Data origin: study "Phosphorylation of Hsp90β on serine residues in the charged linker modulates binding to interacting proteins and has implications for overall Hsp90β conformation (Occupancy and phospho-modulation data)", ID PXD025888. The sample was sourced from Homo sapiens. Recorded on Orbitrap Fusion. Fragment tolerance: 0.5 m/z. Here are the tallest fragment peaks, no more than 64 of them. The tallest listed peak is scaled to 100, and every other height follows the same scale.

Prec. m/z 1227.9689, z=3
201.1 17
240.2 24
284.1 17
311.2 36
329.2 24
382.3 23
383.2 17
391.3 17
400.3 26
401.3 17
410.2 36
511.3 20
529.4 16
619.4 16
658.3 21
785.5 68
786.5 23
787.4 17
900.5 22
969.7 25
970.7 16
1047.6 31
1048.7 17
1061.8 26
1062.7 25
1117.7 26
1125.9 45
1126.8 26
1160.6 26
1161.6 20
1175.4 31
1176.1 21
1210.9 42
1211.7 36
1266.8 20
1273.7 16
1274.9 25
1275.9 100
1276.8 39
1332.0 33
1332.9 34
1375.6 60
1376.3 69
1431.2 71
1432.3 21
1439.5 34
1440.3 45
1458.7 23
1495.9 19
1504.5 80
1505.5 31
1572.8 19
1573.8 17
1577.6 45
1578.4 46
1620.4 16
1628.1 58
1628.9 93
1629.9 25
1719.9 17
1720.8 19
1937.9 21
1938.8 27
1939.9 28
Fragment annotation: 391.3 = y3, 619.4 = y5, 785.5 = y6, 900.5 = y7, 1047.6 = y8, 1160.6 = y9, 1273.7 = y10, 1458.7 = y12, 1572.8 = y13, 1719.9 = y14, 1937.9 = y16, 969.7 = y16^2, 1061.8 = y18^2, 1125.9 = y19^2, 1175.4 = y20^2, 1210.9 = y21^2, 1332.0 = y23^2, 1375.6 = y24^2, 1439.5 = y25^2, 1577.6 = y27^2, 1628.1 = y28^2, 329.2 = b4, 529.4 = b6, 311.2 = b4-H2O, 410.2 = b5-H2O, 511.3 = b6-H2O, 658.3 = b7-H2O, 1440.3 = b27-H2O^2, 400.3 = a5, 786.5 = y6 13C, 1048.7 = y8 13C, 1161.6 = y9 13C, 1573.8 = y13 13C, 1720.8 = y14 13C, 1938.8 = y16 13C
Peptide call: GIGTVTFEQSIEAVQAISMFNGQLLFDR(+10.01)PMHVK(+8.01), probability 99%
Formula: C152[13C]12H259N37[15N]6O48S2
Precursor error: +0.9 ppm
Bond coverage: 21 of 32
Species: Homo sapiens
Precursor neutral mass: 3680.885 Da